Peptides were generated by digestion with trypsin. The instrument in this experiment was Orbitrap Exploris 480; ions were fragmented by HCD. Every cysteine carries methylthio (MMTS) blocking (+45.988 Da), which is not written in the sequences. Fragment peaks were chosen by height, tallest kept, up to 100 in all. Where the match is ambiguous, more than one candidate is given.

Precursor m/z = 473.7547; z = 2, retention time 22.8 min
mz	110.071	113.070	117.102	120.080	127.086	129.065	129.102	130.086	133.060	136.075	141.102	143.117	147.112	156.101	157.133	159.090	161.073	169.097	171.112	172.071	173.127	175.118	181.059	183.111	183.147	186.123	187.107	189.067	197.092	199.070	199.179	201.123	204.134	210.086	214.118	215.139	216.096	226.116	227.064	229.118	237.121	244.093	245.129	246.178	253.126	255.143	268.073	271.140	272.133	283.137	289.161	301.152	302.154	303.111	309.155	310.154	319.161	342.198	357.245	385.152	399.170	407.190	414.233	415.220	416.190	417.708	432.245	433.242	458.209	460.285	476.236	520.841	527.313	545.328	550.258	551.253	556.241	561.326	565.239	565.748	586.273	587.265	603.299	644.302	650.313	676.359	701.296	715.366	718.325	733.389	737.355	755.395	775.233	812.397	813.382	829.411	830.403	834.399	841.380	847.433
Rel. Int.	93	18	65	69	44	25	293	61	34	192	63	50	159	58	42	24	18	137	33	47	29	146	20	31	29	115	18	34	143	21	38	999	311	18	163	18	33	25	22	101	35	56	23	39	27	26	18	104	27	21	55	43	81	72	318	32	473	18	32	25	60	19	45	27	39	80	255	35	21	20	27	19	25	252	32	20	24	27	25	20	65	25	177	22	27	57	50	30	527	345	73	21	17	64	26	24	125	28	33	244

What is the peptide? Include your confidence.
VNGMLLN[+0.9840]GK [confident, 99%]

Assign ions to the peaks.
129.102,y1-H2O
130.086,y1-NH3
147.112,y1
186.123,a2
187.107,y2-NH3
197.092,b2-NH3
204.134,y2
214.118,b2
253.126,b3-H2O
271.140,b3
301.152,y3-H2O
302.154,int. GML
303.111,int. NGM
319.161,y3
385.152,b4-NH3
414.233,y4-H2O
415.220,y4-NH3
432.245,y4
545.328,y5
733.389,y7
830.403,y8-NH3
847.433,y8

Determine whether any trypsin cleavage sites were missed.
The peptide contains none.

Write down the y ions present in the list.
y1, y2, y3, y4, y5, y7 and y8.